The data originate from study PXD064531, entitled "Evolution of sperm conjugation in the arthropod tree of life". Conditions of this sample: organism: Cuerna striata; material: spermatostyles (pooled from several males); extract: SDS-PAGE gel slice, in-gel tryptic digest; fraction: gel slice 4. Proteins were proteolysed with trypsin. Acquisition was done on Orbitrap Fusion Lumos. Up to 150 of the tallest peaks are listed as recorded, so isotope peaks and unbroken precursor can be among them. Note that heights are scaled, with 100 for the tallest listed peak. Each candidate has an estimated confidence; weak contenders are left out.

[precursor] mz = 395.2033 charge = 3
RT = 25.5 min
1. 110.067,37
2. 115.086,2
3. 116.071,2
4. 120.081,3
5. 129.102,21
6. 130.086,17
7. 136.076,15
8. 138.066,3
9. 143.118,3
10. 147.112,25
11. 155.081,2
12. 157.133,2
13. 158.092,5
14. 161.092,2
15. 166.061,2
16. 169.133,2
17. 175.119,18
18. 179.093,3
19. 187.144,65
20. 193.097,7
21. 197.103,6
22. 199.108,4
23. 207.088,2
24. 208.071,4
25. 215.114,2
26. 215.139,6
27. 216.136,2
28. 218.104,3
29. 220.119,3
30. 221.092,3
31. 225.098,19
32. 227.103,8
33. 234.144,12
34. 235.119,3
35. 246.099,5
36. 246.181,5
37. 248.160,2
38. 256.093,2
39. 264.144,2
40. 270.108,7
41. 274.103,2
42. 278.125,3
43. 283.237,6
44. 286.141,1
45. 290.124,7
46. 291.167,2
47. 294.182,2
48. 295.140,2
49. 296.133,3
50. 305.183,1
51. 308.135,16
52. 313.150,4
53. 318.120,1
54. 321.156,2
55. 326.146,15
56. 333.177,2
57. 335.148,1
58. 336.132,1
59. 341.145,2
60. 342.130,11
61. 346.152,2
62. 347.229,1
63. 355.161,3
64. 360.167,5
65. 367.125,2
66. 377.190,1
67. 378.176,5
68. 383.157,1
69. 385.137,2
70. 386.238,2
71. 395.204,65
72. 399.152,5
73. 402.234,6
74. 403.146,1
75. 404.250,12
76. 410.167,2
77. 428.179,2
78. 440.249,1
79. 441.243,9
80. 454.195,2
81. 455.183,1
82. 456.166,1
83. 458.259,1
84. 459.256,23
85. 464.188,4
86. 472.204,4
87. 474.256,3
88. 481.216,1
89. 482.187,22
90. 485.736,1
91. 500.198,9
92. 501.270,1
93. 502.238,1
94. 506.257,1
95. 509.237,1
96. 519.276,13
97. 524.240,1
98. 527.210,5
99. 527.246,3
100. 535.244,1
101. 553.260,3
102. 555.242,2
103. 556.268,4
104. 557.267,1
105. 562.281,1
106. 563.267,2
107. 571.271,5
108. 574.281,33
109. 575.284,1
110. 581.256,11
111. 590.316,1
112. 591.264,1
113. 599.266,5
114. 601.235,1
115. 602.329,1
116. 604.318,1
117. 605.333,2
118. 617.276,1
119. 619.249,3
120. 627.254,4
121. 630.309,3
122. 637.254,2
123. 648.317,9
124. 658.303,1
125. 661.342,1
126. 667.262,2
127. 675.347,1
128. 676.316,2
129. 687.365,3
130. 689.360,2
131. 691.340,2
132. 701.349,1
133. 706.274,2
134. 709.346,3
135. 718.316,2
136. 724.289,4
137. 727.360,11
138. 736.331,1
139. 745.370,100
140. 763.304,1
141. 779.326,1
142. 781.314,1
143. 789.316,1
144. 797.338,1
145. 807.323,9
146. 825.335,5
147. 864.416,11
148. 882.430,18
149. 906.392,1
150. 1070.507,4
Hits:
- ITSHPEDGTVK (confidence 99%)
Theoretical neutral mass: 1182.5881 Da | Error: +0.0 ppm | Bond coverage: 10 of 10 | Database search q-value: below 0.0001 | Protein match: Uncharacterized protein (g.31409, A0A1B6G2B4) | Location: 253-263
Identified fragments: 129.102 [y1-H2O+] | 130.086 [y1-NH3+] | 147.112 [y1+] | 187.144 [a2+] | 215.139 [b2+] | 220.119 [b4++] | 246.181 [y2+] | 256.093 [internal DGT-H2O] | 274.103 [internal DGT] | 308.135 [internal TSH-H2O] | 326.146 [internal TSH] | 342.130 [internal PED] | 347.229 [y3+] | 386.238 [y4-H2O+] | 395.204 [precursor+++] | 399.152 [internal PEDG] | 403.146 [internal EDGT] | 404.250 [y4+] | 500.198 [internal PEDGT] | 501.270 [y5-H2O+] | 519.276 [y5+] | 527.246 [y10-NH3++] | 599.266 [internal PEDGTV] | 630.309 [y6-H2O+] | 648.317 [y6+] | 727.360 [y7-H2O+] | 745.370 [y7+] | 864.416 [y8-H2O+] | 882.430 [y8+] | 1070.507 [y10+]
Probable second peptide in the scan: TLDGPASK (2+, m/z 394.71): 234.144 [y2+] | 305.183 [y3+] | 402.234 [y4+] | 459.256 [y5+] | 574.281 [y6+] | 687.365 [y7+]